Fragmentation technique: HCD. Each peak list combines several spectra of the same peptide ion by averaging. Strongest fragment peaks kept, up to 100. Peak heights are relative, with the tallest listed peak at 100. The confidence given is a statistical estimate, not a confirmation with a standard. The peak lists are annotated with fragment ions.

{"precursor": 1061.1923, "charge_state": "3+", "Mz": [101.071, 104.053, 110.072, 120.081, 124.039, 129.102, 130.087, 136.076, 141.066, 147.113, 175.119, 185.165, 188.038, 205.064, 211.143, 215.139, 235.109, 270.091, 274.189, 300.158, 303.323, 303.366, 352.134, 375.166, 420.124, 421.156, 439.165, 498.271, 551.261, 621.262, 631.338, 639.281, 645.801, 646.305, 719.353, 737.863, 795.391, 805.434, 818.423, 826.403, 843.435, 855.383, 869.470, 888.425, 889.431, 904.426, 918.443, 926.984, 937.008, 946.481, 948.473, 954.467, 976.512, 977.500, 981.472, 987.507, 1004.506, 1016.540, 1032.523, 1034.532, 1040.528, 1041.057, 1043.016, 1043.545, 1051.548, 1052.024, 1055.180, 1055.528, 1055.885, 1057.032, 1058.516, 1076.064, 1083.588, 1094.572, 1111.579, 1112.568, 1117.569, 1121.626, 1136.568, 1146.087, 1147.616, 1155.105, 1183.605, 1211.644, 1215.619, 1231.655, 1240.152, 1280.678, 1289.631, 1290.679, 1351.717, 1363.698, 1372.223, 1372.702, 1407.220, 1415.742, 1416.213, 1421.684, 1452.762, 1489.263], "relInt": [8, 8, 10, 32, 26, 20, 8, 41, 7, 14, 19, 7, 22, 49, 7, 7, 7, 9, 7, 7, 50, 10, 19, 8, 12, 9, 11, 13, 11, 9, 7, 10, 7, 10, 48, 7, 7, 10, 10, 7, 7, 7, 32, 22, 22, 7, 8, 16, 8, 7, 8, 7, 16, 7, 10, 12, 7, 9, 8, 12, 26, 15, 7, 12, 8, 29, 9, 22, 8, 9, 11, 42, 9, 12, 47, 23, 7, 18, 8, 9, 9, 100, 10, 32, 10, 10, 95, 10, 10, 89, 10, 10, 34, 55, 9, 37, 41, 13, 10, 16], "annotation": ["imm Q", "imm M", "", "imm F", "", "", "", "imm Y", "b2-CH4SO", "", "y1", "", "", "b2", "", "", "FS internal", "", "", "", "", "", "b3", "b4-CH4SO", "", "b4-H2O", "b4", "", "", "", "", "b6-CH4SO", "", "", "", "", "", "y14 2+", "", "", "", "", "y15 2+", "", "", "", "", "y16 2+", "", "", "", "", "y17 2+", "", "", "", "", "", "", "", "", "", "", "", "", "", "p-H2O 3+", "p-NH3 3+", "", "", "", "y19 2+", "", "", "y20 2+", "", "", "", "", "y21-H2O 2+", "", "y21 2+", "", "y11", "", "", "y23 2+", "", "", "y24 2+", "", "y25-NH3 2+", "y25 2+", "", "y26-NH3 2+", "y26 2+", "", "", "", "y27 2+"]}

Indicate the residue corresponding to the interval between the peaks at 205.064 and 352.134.
Spacing 147.070 -> phenylalanine (F), residue mass 147.068.

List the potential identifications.
- GM[Oxidation]FSYTGLSAAQVDQLREEFGVYLIASGR - 99%

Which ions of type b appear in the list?
b2, b3 and b4.

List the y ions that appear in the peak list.
y1, y11, y14, y15, y16, y17, y19, y20, y21, y23, y24, y25, y26 and y27.